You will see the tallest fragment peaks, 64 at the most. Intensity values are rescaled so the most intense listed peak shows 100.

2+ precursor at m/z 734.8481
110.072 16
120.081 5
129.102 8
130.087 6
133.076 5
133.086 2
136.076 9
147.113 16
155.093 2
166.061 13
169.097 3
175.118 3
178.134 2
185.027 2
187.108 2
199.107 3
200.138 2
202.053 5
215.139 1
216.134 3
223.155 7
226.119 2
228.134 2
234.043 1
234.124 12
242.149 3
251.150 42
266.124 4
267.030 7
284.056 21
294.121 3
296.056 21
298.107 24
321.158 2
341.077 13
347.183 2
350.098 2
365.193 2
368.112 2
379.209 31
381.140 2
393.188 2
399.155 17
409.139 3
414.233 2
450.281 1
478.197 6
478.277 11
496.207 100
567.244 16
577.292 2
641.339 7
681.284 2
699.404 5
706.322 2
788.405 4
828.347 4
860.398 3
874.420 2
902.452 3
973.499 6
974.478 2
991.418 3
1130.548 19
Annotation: 147.113 -> y1, 298.107 -> y2, 399.155 -> y3, 496.207 -> y4, 567.244 -> y5, 681.284 -> y6, 991.418 -> y8, 251.150 -> b2, 379.209 -> b3, 478.277 -> b4, 641.339 -> b5, 788.405 -> b6, 902.452 -> b7, 129.102 -> y1-H2O, 130.087 -> y1-NH3, 381.140 -> y3-H2O, 478.197 -> y4-H2O, 577.292 -> b10-H2O^2, 223.155 -> a2, 450.281 -> a4, 169.097 -> internal AP, 199.107 -> internal PT, 200.138 -> internal QV-CO, 228.134 -> internal QV, 266.124 -> internal HQ, 365.193 -> internal HQV, 110.072 -> imm H, 120.081 -> imm F, 136.076 -> imm Y
Peptide matches: {"LHQVYFNAPTC[Trioxidation]K": "fairly high"}
Modified residues: trioxidation on C11
Molecular formula: C65H97N17O20S
Error: -0.0 ppm
Bonds covered: 10 of 11
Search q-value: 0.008
From protein: Synaptophysin (sypa, B0S5B9)
Neutral mass: 1467.682 Da
Order taken from the database: L1-H2

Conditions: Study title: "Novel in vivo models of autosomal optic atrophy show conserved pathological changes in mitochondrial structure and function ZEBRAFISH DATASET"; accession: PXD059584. The sample was obtained from Danio rerio. Conditions of this sample: material: larval heads. enzyme=trypsin. Acquisition was done on Q Exactive. The software merged each recognised isotope cluster into one peak at charge 1.